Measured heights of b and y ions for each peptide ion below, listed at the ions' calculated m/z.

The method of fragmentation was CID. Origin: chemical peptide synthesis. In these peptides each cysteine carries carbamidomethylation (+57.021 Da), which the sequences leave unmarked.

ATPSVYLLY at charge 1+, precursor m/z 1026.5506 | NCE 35
295.165	1	y2
357.177	1	b4
408.249	1	y3
456.245	2	b5
571.313	5	y4
619.309	7	b6
670.381	3	y5
732.393	32	b7
757.413	1	y6
845.477	100	b8
854.466	35	y7
955.513	1	y8

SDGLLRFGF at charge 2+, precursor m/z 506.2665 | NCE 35
166.086	14	y1
203.066	4	b2
223.108	10	y2
260.088	7	b3
320.184	1	y5(2+)
321.682	1	b6(2+)
370.176	19	y3
373.172	22	b4
376.726	4	y6(2+)
395.216	1	b7(2+)
405.237	4	y7(2+)
423.727	27	b8(2+)
462.751	13	y8(2+)
486.256	12	b5
526.277	52	y4
639.361	100	y5
642.357	28	b6
752.445	12	y6
789.425	12	b7
809.467	10	y7
846.447	23	b8
924.494	2	y8

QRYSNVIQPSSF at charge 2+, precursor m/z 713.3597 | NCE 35
253.118	4	y2
285.167	1	b2
340.150	2	y3
431.233	1	b7(2+)
437.203	69	y4
448.230	1	b3
495.262	2	b8(2+)
535.262	1	b4
543.788	2	b9(2+)
565.262	21	y5
587.304	2	b10(2+)
630.820	11	b11(2+)
649.305	3	b5
649.330	3	y11(2+)
678.346	5	y6
748.374	10	b6
777.414	1	y7
861.458	34	b7
891.457	1	y8
978.489	1	y9
989.516	100	b8
1086.569	1	b9
1141.552	1	y10
1173.601	1	b10
1260.633	1	b11

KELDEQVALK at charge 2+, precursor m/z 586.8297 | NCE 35
258.145	5	b2
260.197	11	y2
331.234	12	y3
371.229	5	b3
372.182	1	b6(2+)
401.719	1	y7(2+)
421.716	1	b7(2+)
430.302	8	y4
457.235	2	b8(2+)
458.261	1	y8(2+)
486.256	33	b4
513.777	1	b9(2+)
522.782	1	y9(2+)
558.361	10	y5
615.298	4	b5
687.404	51	y6
743.357	6	b6
802.430	31	y7
842.425	14	b7
913.463	29	b8
915.515	81	y8
1026.547	44	b9
1044.557	100	y9

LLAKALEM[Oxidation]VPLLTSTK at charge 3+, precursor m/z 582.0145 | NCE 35
168.100	1	y3(2+)
227.175	4	b2
248.160	1	y2
249.176	1	b5(2+)
275.166	1	y5(2+)
298.213	1	b3
335.193	1	y3
370.239	1	b7(2+)
380.234	31	y7(2+)
426.307	1	b4
429.768	2	y8(2+)
436.240	4	y4
443.757	20	b8(2+)
493.291	18	b9(2+)
497.345	1	b5
503.286	2	y9(2+)
541.818	2	b10(2+)
549.324	6	y5
567.807	2	y10(2+)
598.360	4	b11(2+)
610.429	2	b6
624.349	1	y11(2+)
654.902	4	b12(2+)
659.868	1	y12(2+)
662.408	4	y6
705.425	2	b13(2+)
723.915	1	y13(2+)
739.471	2	b7
748.941	1	b14(2+)
759.434	100	y14(2+)
759.461	100	y7
799.465	1	b15(2+)
815.976	4	y15(2+)
858.529	3	y8
886.507	14	b8
985.575	13	b9
1005.565	1	y9
1134.608	1	y10
1195.712	1	b11

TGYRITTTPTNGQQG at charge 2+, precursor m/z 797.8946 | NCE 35
322.140	1	b3
332.156	1	y3
389.178	2	y4
397.214	1	b7(2+)
447.738	1	b8(2+)
478.241	5	b4
496.264	2	b9(2+)
503.221	3	y5
591.325	10	b5
604.269	1	y6
632.320	1	b12(2+)
637.328	2	y12(2+)
692.373	12	b6
696.349	2	b13(2+)
701.321	96	y7
718.860	1	y13(2+)
747.371	1	y14(2+)
760.379	33	b14(2+)
793.420	1	b7
802.369	1	y8
894.468	100	b8
903.417	8	y9
991.521	1	b9
1004.464	10	y10
1092.568	6	b10
1117.548	3	y11
1206.611	9	b11
1263.633	2	b12
1273.650	1	y12
1391.691	9	b13

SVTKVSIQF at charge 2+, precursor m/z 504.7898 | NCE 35
166.086	27	y1
187.108	29	b2
258.163	1	b5(2+)
288.155	6	b3
294.145	21	y2
358.221	4	b7(2+)
361.216	1	y6(2+)
407.229	11	y3
411.740	5	y7(2+)
416.250	8	b4
422.250	70	b8(2+)
461.274	2	y8(2+)
494.261	12	y4
515.319	16	b5
593.329	8	y5
602.351	12	b6
715.435	35	b7
721.424	9	y6
822.472	100	y7
843.493	68	b8
921.540	1	y8

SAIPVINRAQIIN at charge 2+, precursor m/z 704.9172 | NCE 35
246.145	4	y2
272.160	2	b3
359.229	4	y3
468.282	1	b5
487.287	4	y4
525.806	5	b10(2+)
558.325	3	y5
569.341	100	y10(2+)
581.366	8	b6
582.348	65	b11(2+)
625.883	16	y11(2+)
638.890	96	b12(2+)
661.401	8	y12(2+)
695.409	24	b7
714.426	1	y6
828.469	4	y7
851.510	3	b8
922.547	10	b9
941.553	2	y8
1050.605	14	b10
1137.674	13	y10
1163.690	22	b11
1276.774	1	b12

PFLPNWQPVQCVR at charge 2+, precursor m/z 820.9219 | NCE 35
245.128	8	b2
274.187	1	y2
358.213	16	b3
434.218	6	y3
443.732	1	y7(2+)
455.265	1	b4
536.771	1	y8(2+)
562.277	8	y4
569.308	3	b5
593.793	1	y9(2+)
642.319	82	y10(2+)
661.345	3	y5
698.861	49	y11(2+)
755.388	15	b6
758.398	75	y6
772.396	4	y12(2+)
883.446	23	b7
886.456	25	y7
980.499	1	b8
1072.536	12	y8
1079.567	6	b9
1186.579	4	y9
1207.626	4	b10
1283.631	100	y10
1367.656	2	b11
1396.715	3	y11
1466.725	5	b12
1543.784	1	y12

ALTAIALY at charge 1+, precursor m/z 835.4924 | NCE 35
286.176	1	b3
295.165	1	y2
357.213	4	b4
366.202	1	y3
470.297	15	b5
479.286	2	y4
541.334	63	b6
550.324	1	y5
651.371	2	y6
654.419	100	b7
764.455	1	y7

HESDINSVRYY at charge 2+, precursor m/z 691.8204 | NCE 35
267.109	39	b2
344.177	1	y5(2+)
345.145	2	y2
354.141	3	b3
392.167	1	b7(2+)
469.168	20	b4
501.246	22	y3
519.752	28	b9(2+)
582.252	12	b5
600.314	8	y4
601.283	25	b10(2+)
623.291	1	y10(2+)
687.346	2	y5
696.295	1	b6
783.327	4	b7
801.389	28	y6
882.395	7	b8
914.473	30	y7
1029.500	14	y8
1038.496	2	b9
1116.532	100	y9
1201.560	1	b10
1245.575	31	y10

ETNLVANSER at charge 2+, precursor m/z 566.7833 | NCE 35
288.640	1	y5(2+)
338.175	1	y6(2+)
394.717	1	y7(2+)
451.738	1	y8(2+)
458.225	15	b4
505.237	26	y4
557.293	1	b5
576.274	100	y5
628.330	5	b6
675.342	70	y6
742.373	1	b7
788.426	7	y7
829.405	1	b8
902.469	9	y8
958.448	1	b9
1003.517	1	y9